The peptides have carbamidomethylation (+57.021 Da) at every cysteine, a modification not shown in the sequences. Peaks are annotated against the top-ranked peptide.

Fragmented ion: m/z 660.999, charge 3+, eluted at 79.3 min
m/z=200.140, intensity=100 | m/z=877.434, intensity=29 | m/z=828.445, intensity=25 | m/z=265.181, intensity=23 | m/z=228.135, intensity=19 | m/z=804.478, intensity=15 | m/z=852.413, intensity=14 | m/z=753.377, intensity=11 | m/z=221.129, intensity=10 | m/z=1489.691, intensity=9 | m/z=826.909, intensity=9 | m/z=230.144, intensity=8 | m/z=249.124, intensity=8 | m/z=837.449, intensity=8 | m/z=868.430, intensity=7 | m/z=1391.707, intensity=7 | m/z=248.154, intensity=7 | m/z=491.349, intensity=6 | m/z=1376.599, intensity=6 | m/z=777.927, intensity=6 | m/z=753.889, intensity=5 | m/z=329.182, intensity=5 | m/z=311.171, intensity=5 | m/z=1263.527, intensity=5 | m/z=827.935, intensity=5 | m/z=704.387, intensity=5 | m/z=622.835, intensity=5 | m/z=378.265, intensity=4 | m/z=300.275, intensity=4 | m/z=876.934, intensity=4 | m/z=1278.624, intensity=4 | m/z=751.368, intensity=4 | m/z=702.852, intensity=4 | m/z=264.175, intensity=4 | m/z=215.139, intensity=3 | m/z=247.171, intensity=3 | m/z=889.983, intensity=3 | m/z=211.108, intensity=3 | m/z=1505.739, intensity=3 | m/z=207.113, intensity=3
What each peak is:
- 265.18: y2 +NK[+4.0251]
- 378.27: y3 +I
- 491.35: y4 +L
- 804.48: y7 +PSE
- 622.84: y10 2+ +PR[+6.0201]T[+79.9663]
- 702.85: y11 2+ +C
- 1505.74: y12 +T
- 753.38: y12 2+
- 826.91: y13 2+ +F
- 877.43: y14 2+ +T
- 228.14: b2 +NI
- 329.18: b3 +T
- 247.17: y2-H2O
- 248.15: y2-NH3
- 704.39: y12-H3PO4 2+
- 777.93: y13-H3PO4 2+
- 828.45: y14-H3PO4 2+
- 868.43: y14-H2O 2+
- 211.11: b2-NH3
- 311.17: b3-H2O
- 200.14: a2
- 215.14: int(IT)
- 221.13: int(TF-CO)
- 249.12: int(TF)
Candidate: NITFTCPR[+6.0201]T[+79.9663]PSELINK[+4.0251] (95%)
Modifications: a heavy SILAC label on R8, phosphorylation on T9 and a SILAC label on K16
Bonds covered: 9 of 15
Protein match: Isoform 4 of Microtubule-associated protein 4 (MAP4, P27816-4)
Protein positions: 20-35
Taxon: Homo sapiens
Measured neutral mass: 1979.975 Da
Stretches of unproven order: N1-I2, P7-T9, P10-E12, N15-K16

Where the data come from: The biological material was derived from Homo sapiens. The peptides result from digestion with trypsin. The instrument in this experiment was Q Exactive HF-X; ions were fragmented by HCD.